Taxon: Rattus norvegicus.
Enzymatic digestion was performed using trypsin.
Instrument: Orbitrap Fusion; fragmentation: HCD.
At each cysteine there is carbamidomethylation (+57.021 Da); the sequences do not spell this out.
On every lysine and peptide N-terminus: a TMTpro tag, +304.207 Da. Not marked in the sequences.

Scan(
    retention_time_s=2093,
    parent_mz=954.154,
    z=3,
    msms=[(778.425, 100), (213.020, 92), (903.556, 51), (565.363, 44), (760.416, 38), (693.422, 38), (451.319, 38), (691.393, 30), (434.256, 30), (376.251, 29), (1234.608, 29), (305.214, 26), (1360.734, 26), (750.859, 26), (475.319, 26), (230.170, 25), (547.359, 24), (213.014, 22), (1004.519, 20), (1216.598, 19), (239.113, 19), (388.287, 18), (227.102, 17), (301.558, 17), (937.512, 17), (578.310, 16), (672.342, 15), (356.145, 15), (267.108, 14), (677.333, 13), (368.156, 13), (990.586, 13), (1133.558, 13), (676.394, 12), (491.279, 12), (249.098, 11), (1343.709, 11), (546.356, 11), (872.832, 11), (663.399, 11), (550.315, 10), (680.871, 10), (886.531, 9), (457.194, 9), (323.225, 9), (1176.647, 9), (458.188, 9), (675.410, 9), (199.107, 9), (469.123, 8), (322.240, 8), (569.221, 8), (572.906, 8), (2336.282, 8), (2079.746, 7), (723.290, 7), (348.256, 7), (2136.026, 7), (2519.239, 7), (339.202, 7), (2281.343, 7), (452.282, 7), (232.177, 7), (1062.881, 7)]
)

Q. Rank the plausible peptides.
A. EGSLSPEETHEPSGESPIQNK
Match probability: 99%

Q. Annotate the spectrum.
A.
199.107  internal PE-CO
227.102  internal PE
239.113  internal TH
249.098  internal HE-H2O
267.108  internal HE
305.214  cleaved tag
339.202  internal PIQ
356.145  internal PEE
368.156  internal ETH
434.256  b1
451.319  y1
452.282  y5²⁺
457.194  internal PEET
458.188  internal PSGES
491.279  b2
550.315  a3
565.363  y2
578.310  b3
663.399  a4
675.410  y3-H2O
676.394  y3-NH3
677.333  b10-H2O²⁺
680.871  y10²⁺
691.393  b4
693.422  y3
723.290  internal PEETHE
750.859  b11²⁺
760.416  b5-H2O
778.425  b5
886.531  y5-NH3
903.556  y5
990.586  y6
1004.519  b7
1133.558  b8
1176.647  y8
1216.598  b9-H2O
1234.608  b9
1343.709  y10-NH3
1360.734  y10

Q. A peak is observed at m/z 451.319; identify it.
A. The peak at m/z 451.319 is the ion y1, which here means the last residue (K), charge 1+.

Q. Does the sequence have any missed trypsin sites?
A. None were missed.

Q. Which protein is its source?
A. Erlin-1 (Erlin1, B1WBY7), residues 389 to 409.

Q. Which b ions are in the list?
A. b1, b2, b3, b4, b5, b7, b8, b9 and b11.